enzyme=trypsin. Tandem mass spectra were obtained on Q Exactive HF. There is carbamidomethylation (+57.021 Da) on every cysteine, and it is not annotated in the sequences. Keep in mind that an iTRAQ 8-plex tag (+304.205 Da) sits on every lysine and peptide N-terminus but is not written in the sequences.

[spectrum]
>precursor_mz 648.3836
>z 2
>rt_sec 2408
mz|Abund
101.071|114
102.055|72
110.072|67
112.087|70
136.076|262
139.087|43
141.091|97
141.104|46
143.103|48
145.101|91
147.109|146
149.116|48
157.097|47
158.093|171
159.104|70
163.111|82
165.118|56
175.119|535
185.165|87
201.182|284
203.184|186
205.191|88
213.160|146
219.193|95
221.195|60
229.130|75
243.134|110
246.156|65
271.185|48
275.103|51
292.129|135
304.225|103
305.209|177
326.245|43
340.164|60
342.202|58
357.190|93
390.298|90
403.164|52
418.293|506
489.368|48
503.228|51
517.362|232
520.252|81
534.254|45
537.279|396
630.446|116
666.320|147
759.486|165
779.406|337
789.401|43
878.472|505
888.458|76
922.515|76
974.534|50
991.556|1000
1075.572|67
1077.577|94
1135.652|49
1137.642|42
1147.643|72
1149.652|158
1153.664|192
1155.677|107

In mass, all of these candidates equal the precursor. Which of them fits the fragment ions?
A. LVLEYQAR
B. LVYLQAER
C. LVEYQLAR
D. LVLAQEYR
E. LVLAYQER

LVLEYQAR, labeled A.

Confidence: near certain
Ions assigned:
101.071 → Q immonium
102.055 → E immonium
112.087 → R-NH3 immonium
136.076 → Y immonium
158.093 → y1-NH3
175.119 → y1
185.165 → int VL-CO
213.160 → int VL
229.130 → y2-NH3
243.134 → int LE
246.156 → y2
292.129 → int YQ
342.202 → int VLE
357.190 → y3-NH3
390.298 → a1
418.293 → b1
489.368 → a2
517.362 → b2
520.252 → y4-NH3
534.254 → int LEYQ
537.279 → y4
630.446 → b3
666.320 → y5
759.486 → b4
779.406 → y6
878.472 → y7